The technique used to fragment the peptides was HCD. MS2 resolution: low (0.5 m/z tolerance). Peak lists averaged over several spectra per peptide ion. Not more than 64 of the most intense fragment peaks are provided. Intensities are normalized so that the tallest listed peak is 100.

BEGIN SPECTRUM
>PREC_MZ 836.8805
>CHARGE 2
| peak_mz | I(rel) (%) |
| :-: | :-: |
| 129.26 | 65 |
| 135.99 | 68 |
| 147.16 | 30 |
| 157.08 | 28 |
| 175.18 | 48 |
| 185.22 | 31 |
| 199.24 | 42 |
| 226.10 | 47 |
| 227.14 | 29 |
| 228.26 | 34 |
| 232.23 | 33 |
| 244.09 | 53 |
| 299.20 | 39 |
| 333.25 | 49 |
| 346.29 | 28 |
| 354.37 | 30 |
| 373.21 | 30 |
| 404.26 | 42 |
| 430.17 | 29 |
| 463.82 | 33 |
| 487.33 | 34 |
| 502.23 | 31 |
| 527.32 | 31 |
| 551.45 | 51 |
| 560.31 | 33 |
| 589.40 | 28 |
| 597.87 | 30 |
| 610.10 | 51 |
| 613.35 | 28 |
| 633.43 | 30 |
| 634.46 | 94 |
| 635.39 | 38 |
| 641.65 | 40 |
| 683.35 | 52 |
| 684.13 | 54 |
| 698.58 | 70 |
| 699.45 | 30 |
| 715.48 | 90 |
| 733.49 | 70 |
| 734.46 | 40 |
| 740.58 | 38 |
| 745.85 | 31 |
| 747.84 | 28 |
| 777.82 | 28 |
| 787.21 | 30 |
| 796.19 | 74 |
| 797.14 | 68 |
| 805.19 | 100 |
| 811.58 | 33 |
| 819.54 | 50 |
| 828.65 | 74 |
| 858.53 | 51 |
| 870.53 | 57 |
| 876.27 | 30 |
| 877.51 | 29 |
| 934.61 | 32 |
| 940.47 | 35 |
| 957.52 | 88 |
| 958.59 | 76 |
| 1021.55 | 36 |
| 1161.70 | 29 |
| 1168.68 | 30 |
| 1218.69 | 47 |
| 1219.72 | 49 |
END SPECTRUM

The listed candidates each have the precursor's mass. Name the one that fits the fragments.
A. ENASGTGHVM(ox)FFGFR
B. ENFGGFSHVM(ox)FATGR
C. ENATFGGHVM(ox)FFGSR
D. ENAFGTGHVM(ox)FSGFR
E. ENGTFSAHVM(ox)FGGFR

Choose B, ENFGGFSHVM(ox)FATGR.

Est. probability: 0.99
Explained peaks: 157.08 -> y1-H2O+, 175.18 -> y1+, 226.10 -> b2-H2O+, 232.23 -> y2+, 244.09 -> b2+, 333.25 -> y3+, 373.21 -> b3-H2O+, 404.26 -> y4+, 430.17 -> b4-H2O+, 487.33 -> b5-H2O+, 551.45 -> y5+, 613.35 -> y11++, 698.58 -> y6+, 699.45 -> y6+ 13C, 715.48 -> y13++, 876.27 -> b8+, 934.61 -> y8+, 1021.55 -> y9+, 1168.68 -> y10+